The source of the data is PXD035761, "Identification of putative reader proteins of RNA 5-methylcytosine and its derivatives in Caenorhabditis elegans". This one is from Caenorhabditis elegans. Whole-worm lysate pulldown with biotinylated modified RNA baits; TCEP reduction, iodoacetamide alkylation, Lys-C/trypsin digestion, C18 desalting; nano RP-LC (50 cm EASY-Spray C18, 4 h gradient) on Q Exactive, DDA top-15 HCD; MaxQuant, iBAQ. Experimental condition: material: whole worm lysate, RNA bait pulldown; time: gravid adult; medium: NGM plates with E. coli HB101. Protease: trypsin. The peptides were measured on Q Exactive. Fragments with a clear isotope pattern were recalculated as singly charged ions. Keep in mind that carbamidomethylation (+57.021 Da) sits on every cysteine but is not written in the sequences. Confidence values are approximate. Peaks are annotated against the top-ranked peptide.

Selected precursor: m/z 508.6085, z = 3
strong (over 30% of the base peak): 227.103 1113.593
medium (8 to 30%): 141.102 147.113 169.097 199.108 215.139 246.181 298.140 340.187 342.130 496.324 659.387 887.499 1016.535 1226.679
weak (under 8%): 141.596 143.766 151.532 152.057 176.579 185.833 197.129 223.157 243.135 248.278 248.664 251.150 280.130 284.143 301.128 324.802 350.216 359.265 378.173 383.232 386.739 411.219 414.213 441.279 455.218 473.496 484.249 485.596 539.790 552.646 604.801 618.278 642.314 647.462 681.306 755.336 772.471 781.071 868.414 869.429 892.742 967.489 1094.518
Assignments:
| m/z | ion |
|---|---|
| 147.113 | y1 |
| 246.181 | y2 |
| 359.265 | y3 |
| 496.324 | y4 |
| 248.664 | y4 2+ |
| 659.387 | y5 |
| 772.471 | y6 |
| 386.739 | y6 2+ |
| 887.499 | y7 |
| 1016.535 | y8 |
| 1113.593 | y9 |
| 1226.679 | y10 |
| 169.097 | b2 |
| 298.140 | b3 |
| 411.219 | b4 |
| 280.130 | b3-H2O |
| 141.102 | a2 |
| 383.232 | a4 |
| 199.108 | int(PE-CO) |
| 215.139 | int(EL-CO) |
| 223.157 | int(HL-CO) |
| 227.103 | int(PE) |
| 243.135 | int(EL) |
| 251.150 | int(HL) |
| 301.128 | int(YH) |
| 340.187 | int(PEL) |
| 342.130 | int(PED) |
| 350.216 | int(HLV) |
| 414.213 | int(LYH) |
| 618.278 | int(PEDLY) |
| 681.306 | int(PELPED) |
| 755.336 | int(PEDLYH) |
Possible sequences:
#1 APELPEDLYHLVK [0.99]
Chemical formula: C71H110N16O21; Calculated mass: 1522.8031 Da; Mass error: +0.3 ppm; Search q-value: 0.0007; Taxon: Caenorhabditis elegans; Stretches of unproven order: A1-P2